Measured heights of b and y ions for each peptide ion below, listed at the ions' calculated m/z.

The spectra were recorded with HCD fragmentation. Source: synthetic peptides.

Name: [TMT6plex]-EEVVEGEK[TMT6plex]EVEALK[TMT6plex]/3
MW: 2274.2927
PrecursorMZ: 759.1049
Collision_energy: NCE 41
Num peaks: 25
359.213 62 b1
376.276 89 y1
488.255 100 b2
489.360 31 y2
560.397 38 y3
587.324 62 b3
637.908 14 y7²⁺
679.882 11 b8²⁺
686.392 30 b4
689.440 26 y4
702.429 1 y8²⁺
730.940 22 y9²⁺
744.403 28 b9²⁺
788.508 17 y5
793.938 9 b10²⁺
795.461 7 y10²⁺
815.435 25 b5
844.995 13 y11²⁺
858.459 24 b11²⁺
872.456 9 b6
893.977 14 b12²⁺
917.551 11 y6
950.519 6 b13²⁺
959.051 6 y13²⁺
1001.499 12 b7

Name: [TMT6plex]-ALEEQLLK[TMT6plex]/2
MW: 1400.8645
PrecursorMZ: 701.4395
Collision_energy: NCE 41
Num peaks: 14
301.207 100 b1
376.276 70 y1
414.291 48 b2
489.360 45 y2
543.334 64 b3
602.444 23 y3
672.377 63 b4
730.502 13 y4
800.435 92 b5
859.545 13 y5
913.519 34 b6
988.588 8 y6
1026.603 9 b7
1101.672 8 y7

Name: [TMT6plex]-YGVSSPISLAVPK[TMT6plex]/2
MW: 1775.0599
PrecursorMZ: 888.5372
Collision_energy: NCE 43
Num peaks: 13
376.276 31 y1
393.234 16 b1
450.255 29 b2
473.328 100 y2
549.323 26 b3
572.397 13 y3
636.355 26 b4
723.387 33 b5
820.440 3 b6
933.524 9 b7
1020.556 14 b8
1133.640 5 b9
1204.677 10 b10

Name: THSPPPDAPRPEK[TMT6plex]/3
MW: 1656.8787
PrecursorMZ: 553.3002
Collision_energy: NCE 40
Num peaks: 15
239.114 100 b2
326.146 18 b3
376.276 9 y1
428.266 6 y5²⁺
463.785 68 y6²⁺
521.298 5 y7²⁺
569.825 25 y8²⁺
602.371 22 y3
618.351 61 y9²⁺
666.877 39 y10²⁺
710.393 27 y11²⁺
926.562 11 y6
1041.589 2 y7
1138.642 17 y8
1235.695 17 y9

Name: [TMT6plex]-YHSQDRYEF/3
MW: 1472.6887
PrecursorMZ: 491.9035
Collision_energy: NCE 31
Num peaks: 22
166.086 47 y1
265.650 69 b2²⁺
295.129 2 y2
309.166 25 b3²⁺
373.195 8 b4²⁺
393.234 100 b1
430.709 11 b5²⁺
458.192 1 y3
472.709 2 y7²⁺
508.759 28 b6²⁺
530.292 75 b2
541.239 5 y8²⁺
590.291 12 b7²⁺
614.293 26 y4
617.324 13 b3
654.812 70 b8²⁺
729.320 68 y5
745.383 2 b4
857.379 56 y6
860.410 6 b5
944.411 78 y7
1081.470 1 y8

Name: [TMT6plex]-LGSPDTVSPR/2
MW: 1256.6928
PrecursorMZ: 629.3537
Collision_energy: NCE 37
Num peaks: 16
175.119 14 y1
272.172 19 y2
343.254 26 b1
359.204 8 y3
400.276 13 b2
458.272 5 y4
487.308 32 b3
559.320 100 y5
674.347 2 y6
699.387 83 b5
771.400 18 y7
800.435 33 b6
858.432 8 y8
899.504 19 b7
915.453 46 y9
986.536 20 b8

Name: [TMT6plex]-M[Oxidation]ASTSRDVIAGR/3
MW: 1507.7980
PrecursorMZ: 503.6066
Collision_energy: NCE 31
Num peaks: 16
175.119 56 y1
232.140 11 y2
303.178 44 y3
416.262 67 y4
437.249 22 y8²⁺
440.231 22 b6²⁺
487.773 11 y9²⁺
497.745 33 b7²⁺
531.289 22 y10²⁺
535.275 44 b3
547.279 22 b8²⁺
566.807 100 y11²⁺
603.821 33 b9²⁺
630.357 67 y6
639.340 33 b10²⁺
667.850 44 b11²⁺